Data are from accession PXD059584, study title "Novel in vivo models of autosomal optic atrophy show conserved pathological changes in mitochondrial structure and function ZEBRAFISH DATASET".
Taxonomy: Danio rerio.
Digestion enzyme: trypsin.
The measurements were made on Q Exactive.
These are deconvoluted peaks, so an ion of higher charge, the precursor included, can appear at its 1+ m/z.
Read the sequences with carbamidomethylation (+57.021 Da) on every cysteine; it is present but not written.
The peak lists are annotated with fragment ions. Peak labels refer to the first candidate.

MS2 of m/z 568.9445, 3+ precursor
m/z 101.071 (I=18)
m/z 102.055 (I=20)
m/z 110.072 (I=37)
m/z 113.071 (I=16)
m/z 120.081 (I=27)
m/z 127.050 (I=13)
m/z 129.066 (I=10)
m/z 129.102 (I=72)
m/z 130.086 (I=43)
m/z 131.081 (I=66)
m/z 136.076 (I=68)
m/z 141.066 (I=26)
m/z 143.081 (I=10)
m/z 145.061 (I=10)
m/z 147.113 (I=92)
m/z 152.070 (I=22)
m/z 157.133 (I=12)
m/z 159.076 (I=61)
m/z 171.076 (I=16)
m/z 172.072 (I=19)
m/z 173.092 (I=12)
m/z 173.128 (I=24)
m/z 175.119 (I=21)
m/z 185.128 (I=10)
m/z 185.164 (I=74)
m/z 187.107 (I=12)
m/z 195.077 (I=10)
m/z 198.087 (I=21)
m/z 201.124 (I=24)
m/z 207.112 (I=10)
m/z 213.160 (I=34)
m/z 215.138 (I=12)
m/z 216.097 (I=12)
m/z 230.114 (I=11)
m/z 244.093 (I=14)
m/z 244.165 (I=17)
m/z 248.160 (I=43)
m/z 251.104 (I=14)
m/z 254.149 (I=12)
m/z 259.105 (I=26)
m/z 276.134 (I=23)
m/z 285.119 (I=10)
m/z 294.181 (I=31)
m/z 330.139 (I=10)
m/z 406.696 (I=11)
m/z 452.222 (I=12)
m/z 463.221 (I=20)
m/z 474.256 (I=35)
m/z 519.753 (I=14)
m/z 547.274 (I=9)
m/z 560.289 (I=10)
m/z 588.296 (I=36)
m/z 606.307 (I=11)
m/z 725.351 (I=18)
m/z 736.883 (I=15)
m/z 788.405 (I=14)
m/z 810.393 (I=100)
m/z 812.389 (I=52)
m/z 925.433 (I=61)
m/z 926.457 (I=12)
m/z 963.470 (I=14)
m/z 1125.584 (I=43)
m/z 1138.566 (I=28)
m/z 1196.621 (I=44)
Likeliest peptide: unidentified
Measured neutral mass: 1703.812 Da